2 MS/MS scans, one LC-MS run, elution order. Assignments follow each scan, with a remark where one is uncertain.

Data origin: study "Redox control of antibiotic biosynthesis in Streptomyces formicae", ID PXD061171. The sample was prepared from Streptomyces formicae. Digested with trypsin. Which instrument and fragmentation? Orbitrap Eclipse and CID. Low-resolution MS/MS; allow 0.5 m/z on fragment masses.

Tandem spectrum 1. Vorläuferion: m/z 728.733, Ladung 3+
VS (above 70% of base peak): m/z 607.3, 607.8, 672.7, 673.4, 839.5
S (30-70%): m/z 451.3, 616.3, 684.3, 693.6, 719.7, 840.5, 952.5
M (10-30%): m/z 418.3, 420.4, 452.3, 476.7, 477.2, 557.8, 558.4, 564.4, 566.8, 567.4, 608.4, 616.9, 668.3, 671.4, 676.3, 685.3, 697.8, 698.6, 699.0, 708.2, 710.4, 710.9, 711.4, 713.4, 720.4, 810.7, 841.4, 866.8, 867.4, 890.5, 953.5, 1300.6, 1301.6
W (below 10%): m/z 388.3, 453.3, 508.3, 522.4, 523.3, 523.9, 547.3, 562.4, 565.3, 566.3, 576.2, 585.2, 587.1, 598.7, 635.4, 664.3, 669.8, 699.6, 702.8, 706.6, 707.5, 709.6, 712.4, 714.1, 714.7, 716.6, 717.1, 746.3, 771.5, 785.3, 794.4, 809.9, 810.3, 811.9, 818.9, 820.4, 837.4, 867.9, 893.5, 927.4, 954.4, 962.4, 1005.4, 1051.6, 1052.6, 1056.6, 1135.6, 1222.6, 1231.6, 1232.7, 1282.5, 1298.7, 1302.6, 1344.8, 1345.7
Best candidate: [TMTpro]-LPDGTEQSVLPAPWNVR picked at isotope +1, probability 0.50; else something unlisted, probability 0.50
Peak annotations: 839.5 is y7+; 672.7 is b10++; 607.3 is b9-H2O++; 840.5 is y7+ M+1; 616.3 is b9++; 952.5 is y8+; 557.8 is b8-H2O++; 420.4 is y7++; 671.4 is y5+; 476.7 is y8++; 566.8 is b8++; 418.3 is b1+; 698.6 is y12++; 1231.6 is b9+; 388.3 is y3+; 1344.8 is b10+; 1051.6 is y9+

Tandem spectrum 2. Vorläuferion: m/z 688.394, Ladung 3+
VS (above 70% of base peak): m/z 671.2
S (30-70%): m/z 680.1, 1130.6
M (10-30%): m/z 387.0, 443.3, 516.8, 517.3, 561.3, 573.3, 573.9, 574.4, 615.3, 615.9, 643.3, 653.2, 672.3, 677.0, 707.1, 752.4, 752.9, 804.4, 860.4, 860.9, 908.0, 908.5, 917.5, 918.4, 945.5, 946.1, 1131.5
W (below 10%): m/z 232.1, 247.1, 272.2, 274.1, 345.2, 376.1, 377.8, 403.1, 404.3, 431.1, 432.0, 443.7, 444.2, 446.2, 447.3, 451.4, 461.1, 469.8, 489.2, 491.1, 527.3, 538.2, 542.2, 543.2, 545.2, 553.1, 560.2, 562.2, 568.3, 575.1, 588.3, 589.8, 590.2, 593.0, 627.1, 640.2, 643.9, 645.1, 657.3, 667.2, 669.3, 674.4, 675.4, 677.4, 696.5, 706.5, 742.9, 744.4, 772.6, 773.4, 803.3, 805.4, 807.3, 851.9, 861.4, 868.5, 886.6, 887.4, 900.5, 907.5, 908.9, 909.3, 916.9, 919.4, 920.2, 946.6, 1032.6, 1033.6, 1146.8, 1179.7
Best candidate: [TMTpro]-VAPSIIFIDEIDTIGR, probability 0.90
Peak annotations: 573.3 is b8++; 752.4 is b11++; 561.3 is y5+; 945.5 is b15++; 860.4 is b13++; 232.1 is y2+; 590.2 is y10++; 674.4 is y6+; 446.2 is y4+; 772.6 is b5+; 657.3 is y6-NH3+; 562.2 is y5+ M+1; 543.2 is y5-H2O+; 803.3 is y7+; 345.2 is y3+; 1032.6 is b7+